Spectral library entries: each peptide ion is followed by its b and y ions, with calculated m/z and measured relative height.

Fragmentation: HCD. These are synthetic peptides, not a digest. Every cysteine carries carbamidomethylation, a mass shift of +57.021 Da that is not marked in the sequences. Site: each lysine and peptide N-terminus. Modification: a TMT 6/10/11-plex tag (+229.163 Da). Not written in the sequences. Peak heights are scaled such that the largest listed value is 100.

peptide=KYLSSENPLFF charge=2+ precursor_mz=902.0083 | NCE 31
313.15	7	y2
519.32	2	b5^2
523.29	4	y4
583.84	10	b6^2
587.43	2	b1
637.33	1	y5
640.87	100	b7^2
689.39	42	b8^2
745.93	62	b9^2
750.49	2	b2
819.47	19	b10^2
863.58	2	b3
950.61	3	b4
1037.64	3	b5
1166.68	8	b6
1280.73	32	b7
1490.86	3	b9

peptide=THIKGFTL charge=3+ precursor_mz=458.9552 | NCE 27
132.10	16	y1
233.15	67	y2
234.64	21	b2^2
291.18	14	b3^2
331.22	5	b1
454.29	5	y6^2
468.28	79	b2
469.81	100	b4^2
498.32	47	b5^2
571.86	81	b6^2
581.36	2	b3
622.38	23	b7^2
794.50	14	y5

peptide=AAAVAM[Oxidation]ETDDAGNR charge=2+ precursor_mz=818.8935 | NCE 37
175.12	19	y1
289.16	2	y2
301.21	32	b1
346.18	4	y3
372.24	37	b2
417.22	100	y4
443.28	56	b3
532.25	44	y5
542.35	45	b4
613.39	33	b5
647.27	9	y6
748.32	12	y7
760.42	3	b6
877.36	6	y8
889.47	2	b7
1095.44	2	y10
1105.54	2	b9
1220.57	2	b10
1265.54	1	y12
1336.58	1	y13

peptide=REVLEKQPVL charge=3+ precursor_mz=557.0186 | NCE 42
132.10	20	y1
193.64	22	b1^2
231.17	51	y2
258.16	42	b2^2
307.69	25	b3^2
328.22	36	y3
364.24	15	b4^2
386.27	25	b1
428.76	53	b5^2
515.31	22	b2
607.39	100	b6^2
614.38	10	b3
642.39	14	y9^2
671.42	97	b7^2
719.94	7	b8^2
727.47	14	b4
813.54	5	y5
856.51	39	b5

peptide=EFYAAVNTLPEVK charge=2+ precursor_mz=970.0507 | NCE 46
359.21	100	b1
376.28	45	y1
475.34	23	y2
506.28	71	b2
604.39	5	y3
669.34	65	b3
701.44	37	y4
740.38	65	b4
811.42	46	b5
814.52	2	y5
910.49	12	b6
1024.53	8	b7
1125.58	2	b8

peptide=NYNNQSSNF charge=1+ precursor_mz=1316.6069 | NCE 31
344.21	69	b1
507.28	53	b2
621.32	75	b3
735.36	87	b4
863.42	100	b5
950.45	70	b6
1037.48	40	b7
1151.53	49	b8